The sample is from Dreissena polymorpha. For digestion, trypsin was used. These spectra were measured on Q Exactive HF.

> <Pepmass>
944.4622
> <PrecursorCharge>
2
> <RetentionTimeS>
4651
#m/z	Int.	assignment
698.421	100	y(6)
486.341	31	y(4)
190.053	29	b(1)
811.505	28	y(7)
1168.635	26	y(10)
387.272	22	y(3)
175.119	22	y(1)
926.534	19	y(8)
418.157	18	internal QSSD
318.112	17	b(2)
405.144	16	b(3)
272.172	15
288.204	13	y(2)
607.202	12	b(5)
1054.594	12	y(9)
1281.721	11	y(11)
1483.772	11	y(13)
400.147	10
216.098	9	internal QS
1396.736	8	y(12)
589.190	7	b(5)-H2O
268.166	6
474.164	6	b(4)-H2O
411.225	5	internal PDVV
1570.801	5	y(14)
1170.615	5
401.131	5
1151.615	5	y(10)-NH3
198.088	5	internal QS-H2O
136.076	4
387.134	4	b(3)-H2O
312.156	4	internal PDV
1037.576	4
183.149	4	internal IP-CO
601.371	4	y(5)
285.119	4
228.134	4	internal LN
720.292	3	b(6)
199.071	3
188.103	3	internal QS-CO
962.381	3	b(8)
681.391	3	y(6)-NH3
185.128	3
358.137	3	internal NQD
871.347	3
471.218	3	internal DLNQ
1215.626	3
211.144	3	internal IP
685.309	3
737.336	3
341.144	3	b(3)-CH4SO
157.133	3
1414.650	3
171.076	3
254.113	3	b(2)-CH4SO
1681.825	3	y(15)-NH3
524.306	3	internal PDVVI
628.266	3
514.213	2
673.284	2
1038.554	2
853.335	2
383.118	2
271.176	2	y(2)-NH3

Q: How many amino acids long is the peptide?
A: 16 residues in total.

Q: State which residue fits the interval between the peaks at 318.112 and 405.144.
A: Difference 87.032, in line with serine (S) (residue mass 87.032).

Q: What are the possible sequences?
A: (ac)-M(ox)QSSDLNQDIPDVVIR, 0.99